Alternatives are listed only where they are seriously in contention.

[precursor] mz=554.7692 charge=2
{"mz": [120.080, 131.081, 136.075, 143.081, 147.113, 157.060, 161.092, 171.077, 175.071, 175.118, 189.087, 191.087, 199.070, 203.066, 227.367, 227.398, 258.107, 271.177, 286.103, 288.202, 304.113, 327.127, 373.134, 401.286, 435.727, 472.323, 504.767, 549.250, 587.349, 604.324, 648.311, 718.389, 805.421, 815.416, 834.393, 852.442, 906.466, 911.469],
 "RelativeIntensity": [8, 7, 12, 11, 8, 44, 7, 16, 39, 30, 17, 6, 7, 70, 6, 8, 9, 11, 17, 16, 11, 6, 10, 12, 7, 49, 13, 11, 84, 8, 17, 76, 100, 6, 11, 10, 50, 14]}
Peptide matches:
1) SDTSMDAIIR (99%)
Modified residues: none
Formula: C44H77N13O18S
Error: +0.7 ppm
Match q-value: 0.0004
Source protein: 23S rRNA (guanine(745)-N(1))-methyltransferase (rlmA, P36999)
Species: Escherichia coli
Measured neutral mass: 1107.524 Da
Peptide ends: one end was not made by the enzyme
Peak annotations:
y1	175.12
y2	288.20
y3	401.29
y4	472.32
y5	587.35
y6	718.39
y7	805.42
y8	906.47
b2	203.07
b3	304.11
y2-NH3	271.18
b3-H2O	286.10
b4-H2O	373.13
a2	175.07
internal-TS-CO	161.09
internal-TS-H2O	171.08
internal-TS	189.09

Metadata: Species in the dataset: Escherichia coli and Saccharomyces cerevisiae. Recorded for this sample: material: recombinant Trx-Pol32 RBM (aa 248-264) fusion protein expressed in E. coli; treatment: in vitro kinase reaction with TAP-tagged Rim11. The peptides result from digestion with trypsin. Acquisition details: instrument Orbitrap Exploris 480, fragmentation HCD.